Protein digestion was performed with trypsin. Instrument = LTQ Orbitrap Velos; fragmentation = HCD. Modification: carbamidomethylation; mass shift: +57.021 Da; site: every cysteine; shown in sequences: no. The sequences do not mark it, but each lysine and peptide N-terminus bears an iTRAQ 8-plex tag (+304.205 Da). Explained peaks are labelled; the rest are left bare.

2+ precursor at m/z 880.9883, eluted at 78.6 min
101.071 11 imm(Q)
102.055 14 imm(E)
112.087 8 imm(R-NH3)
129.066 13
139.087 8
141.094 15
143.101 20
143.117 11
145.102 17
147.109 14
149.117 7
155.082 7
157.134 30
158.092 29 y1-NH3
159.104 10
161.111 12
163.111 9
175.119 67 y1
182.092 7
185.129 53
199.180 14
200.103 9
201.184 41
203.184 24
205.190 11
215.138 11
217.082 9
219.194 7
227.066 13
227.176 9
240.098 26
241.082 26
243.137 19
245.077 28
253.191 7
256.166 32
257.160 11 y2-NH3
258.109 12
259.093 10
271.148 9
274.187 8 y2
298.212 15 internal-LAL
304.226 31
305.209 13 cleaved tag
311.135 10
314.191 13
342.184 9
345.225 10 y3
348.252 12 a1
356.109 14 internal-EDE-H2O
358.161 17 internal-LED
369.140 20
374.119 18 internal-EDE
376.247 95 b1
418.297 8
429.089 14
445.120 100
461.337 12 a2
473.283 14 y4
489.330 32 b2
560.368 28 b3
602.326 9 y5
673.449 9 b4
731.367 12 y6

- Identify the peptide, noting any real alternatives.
  ALALLEDEEQAVR, 99%